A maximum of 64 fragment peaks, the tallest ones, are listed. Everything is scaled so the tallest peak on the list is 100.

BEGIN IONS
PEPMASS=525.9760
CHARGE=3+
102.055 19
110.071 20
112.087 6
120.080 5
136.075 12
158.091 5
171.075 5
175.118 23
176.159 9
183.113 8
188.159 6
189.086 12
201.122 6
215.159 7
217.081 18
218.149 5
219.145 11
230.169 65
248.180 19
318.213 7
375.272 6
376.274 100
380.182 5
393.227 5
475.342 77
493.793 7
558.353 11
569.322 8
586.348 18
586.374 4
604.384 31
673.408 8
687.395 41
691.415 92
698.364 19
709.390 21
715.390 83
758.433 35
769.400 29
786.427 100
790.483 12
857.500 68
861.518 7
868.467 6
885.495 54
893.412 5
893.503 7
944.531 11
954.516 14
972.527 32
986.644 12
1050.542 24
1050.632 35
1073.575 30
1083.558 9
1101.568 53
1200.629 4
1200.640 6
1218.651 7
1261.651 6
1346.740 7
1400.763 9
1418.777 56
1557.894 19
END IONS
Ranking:
1. (tmt)-RAEEAVSEVK(tmt), 99%
Mods: a TMT 6/10/11-plex tag on the N-terminus and a TMT 6/10/11-plex tag on K10
Monoisotopic mass: 1574.9034 Da
Precursor mass error: +1.8 ppm
Explained intensity: 74%
Bonds covered: 7 of 9
Precursor neutral mass: 1574.906 Da
Stretches of unproven order: R1-E3
What each peak is: 376.274 (y1) | 475.342 (y2) | 604.384 (y3) | 691.415 (y4) | 790.483 (y5) | 861.518 (y6) | 586.348 (b3) | 715.390 (b4) | 786.427 (b5) | 885.495 (b6) | 972.527 (b7) | 1101.568 (b8) | 1200.640 (b9) | 586.374 (y3-H2O) | 673.408 (y4-H2O) | 569.322 (b3-NH3) | 698.364 (b4-NH3) | 769.400 (b5-NH3) | 868.467 (b6-NH3) | 954.516 (b7-H2O) | 1083.558 (b8-H2O) | 558.353 (a3) | 687.395 (a4) | 758.433 (a5) | 857.500 (a6) | 944.531 (a7) | 1073.575 (a8) | 189.086 (SE-CO internal) | 217.081 (SE internal) | 102.055 (imm. E) | 112.087 (imm. R-NH3) | 230.169 (tag ion)

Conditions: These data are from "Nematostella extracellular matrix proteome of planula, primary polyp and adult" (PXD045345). Sample organism: Nematostella vectensis. Sample details: material: decellularized mesoglea (extracellular matrix). Proteolysis was carried out with trypsin. Mass spectrometer: Q Exactive.